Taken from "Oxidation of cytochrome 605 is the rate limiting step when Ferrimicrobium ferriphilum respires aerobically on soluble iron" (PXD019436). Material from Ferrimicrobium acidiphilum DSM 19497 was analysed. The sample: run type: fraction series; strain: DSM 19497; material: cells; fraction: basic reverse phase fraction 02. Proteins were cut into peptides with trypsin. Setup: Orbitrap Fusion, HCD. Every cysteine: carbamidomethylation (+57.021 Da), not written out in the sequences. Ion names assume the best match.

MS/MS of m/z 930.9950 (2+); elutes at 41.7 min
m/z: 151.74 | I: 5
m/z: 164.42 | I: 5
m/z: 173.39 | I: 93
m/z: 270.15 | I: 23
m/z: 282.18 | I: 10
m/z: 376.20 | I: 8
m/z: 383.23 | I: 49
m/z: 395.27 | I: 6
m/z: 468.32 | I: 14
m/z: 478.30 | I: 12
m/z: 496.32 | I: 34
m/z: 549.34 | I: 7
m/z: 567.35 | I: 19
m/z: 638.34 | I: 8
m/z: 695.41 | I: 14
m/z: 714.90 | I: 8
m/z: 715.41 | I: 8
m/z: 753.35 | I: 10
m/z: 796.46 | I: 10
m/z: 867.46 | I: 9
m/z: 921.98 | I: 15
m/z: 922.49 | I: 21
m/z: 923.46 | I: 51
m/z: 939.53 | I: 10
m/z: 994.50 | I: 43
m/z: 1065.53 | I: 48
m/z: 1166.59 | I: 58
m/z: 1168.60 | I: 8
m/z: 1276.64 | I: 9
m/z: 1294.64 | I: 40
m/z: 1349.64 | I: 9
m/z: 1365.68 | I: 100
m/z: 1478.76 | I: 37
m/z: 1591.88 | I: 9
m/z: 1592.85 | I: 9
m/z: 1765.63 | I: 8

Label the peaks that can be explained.
376.20	y4
638.34	y6 +YV
753.35	y7 +D
923.46	y9 +GL
994.50	y10 +A
1065.53	y11 +A
1166.59	y12 +T
1294.64	y13 +Q
1365.68	y14 +A
1478.76	y15 +I
270.15	b3 +TPA
383.23	b4 +L
496.32	b5 +I
567.35	b6 +A
695.41	b7 +Q
796.46	b8 +T
1276.64	y13-H2O
478.30	b5-H2O
549.34	b6-H2O
468.32	a5
921.98	precursor-H2O 2+
922.49	precursor-NH3 2+
282.18	internal PAL
395.27	internal PALI

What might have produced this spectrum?
1) TPALIAQTAAGLDYVSGGR (confidence 99%)

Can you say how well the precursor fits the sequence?
The error is +0.7 ppm, given a calculated m/z of 930.9943.

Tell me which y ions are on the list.
y4, y6, y7, y9, y10, y11, y12, y13, y14 and y15.